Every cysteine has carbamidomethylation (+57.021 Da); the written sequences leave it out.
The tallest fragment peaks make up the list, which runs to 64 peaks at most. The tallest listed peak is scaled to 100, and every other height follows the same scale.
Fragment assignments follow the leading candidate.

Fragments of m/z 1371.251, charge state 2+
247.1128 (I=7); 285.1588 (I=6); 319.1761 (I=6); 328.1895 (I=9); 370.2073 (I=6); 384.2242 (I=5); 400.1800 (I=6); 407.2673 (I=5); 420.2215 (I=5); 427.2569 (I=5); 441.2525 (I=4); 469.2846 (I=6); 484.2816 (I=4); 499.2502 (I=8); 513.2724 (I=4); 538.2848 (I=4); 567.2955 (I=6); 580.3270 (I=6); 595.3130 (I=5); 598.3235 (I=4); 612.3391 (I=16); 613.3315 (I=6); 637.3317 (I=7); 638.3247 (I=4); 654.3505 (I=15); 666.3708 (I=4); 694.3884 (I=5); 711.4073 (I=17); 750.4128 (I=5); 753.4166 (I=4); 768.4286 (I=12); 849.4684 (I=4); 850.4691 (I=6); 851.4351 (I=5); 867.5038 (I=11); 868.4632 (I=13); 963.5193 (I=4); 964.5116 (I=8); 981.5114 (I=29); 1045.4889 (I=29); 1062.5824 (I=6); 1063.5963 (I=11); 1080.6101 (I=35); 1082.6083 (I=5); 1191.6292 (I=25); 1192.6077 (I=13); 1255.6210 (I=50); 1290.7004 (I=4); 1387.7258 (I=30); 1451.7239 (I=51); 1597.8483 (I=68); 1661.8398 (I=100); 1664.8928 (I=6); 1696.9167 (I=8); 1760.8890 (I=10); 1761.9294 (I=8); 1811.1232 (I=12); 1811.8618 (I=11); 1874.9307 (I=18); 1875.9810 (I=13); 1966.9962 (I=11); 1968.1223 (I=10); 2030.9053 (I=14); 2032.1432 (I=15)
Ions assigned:
1451.7239  y13
1255.6210  y11
1080.6101  b11
1045.4889  y9
1191.6292  y11-CH4SO
711.4073  b7
612.3391  b6
768.4286  b8
867.5038  b9
1063.5963  b11-NH3
328.1895  b3
964.5116  b10-NH3
319.1761  y3
285.1588  VGQ internal
1062.5824  b11-H2O
850.4691  b9-NH3
567.2955  y5
694.3884  b7-NH3
427.2569  b4
595.3130  b6-NH3
407.2673  VPIP internal
420.2215  y4
750.4128  b8-H2O
384.2242  VGQV internal
484.2816  b5
963.5193  b10-H2O
Plausible peptides:
  LVDVGQVGVNVPIPVPLPM[+15.9949]FSFTGSR (confidence 80%)
  LVDVGQVGVNVPIPVPLP[+15.9949]MFSFTGSR (confidence 20%)
The peaks do not settle the modification site.
From protein: Methylmalonate-semialdehyde/malonate-semialdehyde dehydrogenase [acylating], mitochondrial (ALDH6A1, Q02252)
Organism: Homo sapiens

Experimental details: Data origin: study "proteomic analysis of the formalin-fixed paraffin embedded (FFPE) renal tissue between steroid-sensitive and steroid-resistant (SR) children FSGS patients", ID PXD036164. In terms of species, the sample is from Homo sapiens. The sample: material: kidney biopsy, formalin-fixed paraffin-embedded; clinical group: focal segmental glomerulosclerosis (children). The peptides come from proteins digested with trypsin. The peptide ions were fragmented by HCD; the mass spectrometer was Q Exactive HF.